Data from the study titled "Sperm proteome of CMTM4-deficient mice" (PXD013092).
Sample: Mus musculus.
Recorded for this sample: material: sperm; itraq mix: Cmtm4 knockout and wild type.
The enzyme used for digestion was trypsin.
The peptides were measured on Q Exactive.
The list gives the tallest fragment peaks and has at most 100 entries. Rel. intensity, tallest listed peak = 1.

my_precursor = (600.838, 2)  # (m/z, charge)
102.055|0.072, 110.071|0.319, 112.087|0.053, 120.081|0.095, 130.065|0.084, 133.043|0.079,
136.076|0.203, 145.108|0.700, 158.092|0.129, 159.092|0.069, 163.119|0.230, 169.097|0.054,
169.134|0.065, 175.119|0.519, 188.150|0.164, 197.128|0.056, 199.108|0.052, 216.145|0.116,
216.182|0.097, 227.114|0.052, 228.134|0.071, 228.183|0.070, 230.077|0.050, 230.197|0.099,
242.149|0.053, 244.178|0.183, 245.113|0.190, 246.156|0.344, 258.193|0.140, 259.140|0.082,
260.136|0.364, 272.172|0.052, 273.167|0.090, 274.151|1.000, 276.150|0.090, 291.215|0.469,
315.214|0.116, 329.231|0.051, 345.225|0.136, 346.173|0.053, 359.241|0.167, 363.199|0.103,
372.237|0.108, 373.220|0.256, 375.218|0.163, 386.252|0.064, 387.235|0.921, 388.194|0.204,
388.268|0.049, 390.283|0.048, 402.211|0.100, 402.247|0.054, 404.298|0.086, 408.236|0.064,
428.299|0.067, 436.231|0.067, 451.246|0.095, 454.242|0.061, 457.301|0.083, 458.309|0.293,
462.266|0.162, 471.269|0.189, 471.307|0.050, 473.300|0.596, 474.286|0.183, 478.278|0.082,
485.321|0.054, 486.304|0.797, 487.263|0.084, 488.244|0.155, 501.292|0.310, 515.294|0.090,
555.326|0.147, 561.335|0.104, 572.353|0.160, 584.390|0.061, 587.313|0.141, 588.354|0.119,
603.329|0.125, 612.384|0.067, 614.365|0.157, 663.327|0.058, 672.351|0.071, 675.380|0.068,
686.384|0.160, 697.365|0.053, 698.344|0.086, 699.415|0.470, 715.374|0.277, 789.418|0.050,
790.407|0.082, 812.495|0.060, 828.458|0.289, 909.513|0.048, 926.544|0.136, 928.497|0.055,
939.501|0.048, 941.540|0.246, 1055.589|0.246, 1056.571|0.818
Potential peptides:
1. [+144.1021]-DLLQVSRPE	firm
Modifications: an iTRAQ 4-plex tag on the N-terminus
Elemental formula: C49[13C]3H89N14[15N]O17
Calculated monoisotopic mass: 1199.6632 Da
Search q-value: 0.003
From protein: Proenkephalin-A (Penk, P22005)
Protein positions: 67-75
Organism: Mus musculus
Observed mass: 1199.661 Da
Peptide ends: one end was not made by the enzyme
Fragment matches:
b3	486.304
cleaved tag	145.108
b1	260.136
a3	458.309
y7	828.458
y6	715.374
b2	373.220
y8	941.540
y2	245.113
y8²⁺	471.269
y8-H2O²⁺	462.266
b4	614.365
y4	488.244
y5	587.313
a2	345.225
y6-NH3	698.344
E immonium	102.055
y6-H2O	697.365
R-NH3 immonium	112.087